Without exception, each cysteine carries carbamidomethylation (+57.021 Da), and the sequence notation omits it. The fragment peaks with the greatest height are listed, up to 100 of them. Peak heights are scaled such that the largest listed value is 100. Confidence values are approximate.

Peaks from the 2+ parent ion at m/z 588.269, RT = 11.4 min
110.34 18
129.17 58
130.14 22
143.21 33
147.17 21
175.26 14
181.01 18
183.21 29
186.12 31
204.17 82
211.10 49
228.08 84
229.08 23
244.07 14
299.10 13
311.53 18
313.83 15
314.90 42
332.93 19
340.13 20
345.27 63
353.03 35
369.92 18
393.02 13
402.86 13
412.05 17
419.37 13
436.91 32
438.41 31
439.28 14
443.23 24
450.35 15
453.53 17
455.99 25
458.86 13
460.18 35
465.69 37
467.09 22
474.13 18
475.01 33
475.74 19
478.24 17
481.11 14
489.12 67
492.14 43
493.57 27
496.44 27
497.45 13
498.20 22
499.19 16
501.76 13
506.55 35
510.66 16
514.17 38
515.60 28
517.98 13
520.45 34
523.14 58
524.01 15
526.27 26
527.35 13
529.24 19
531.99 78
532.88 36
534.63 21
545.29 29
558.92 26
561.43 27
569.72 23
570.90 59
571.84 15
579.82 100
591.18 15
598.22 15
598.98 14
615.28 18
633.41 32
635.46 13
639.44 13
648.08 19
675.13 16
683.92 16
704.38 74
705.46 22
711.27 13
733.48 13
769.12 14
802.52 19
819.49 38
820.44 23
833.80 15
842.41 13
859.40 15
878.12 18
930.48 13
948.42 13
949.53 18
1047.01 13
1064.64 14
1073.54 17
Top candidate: LNEDAHYEGK
Conf.: almost certain
Also possible: n/a
Elemental formula: C50H74N14O19
Calculated mass: 1174.5255 Da
Matched intensity: 28%
Cleavages seen: 8 of 9
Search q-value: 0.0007
Order taken from the database: Y7-E8
Ion assignments:
ion	m/z
y1-H2O	129.17
y1	147.17
y2-H2O	186.12
y2	204.17
b2-NH3	211.10
b2	228.08
b3-NH3	340.13
y6++	353.03
y8++	475.01
y4	496.44
b5-NH3	526.27
y9++	531.99
y5	633.41
y6	704.38
y6 13C	705.46
y7	819.49
y7 13C	820.44
y8	948.42

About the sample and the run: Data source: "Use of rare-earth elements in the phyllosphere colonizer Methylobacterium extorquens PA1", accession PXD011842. organism=Methylorubrum extorquens PA1. Recorded for this sample: strain: PA1; material: bacterial cells. The digestion used trypsin. Instrument and fragmentation method: Orbitrap Fusion, HCD. Expect fragment mass errors of up to 0.5 m/z.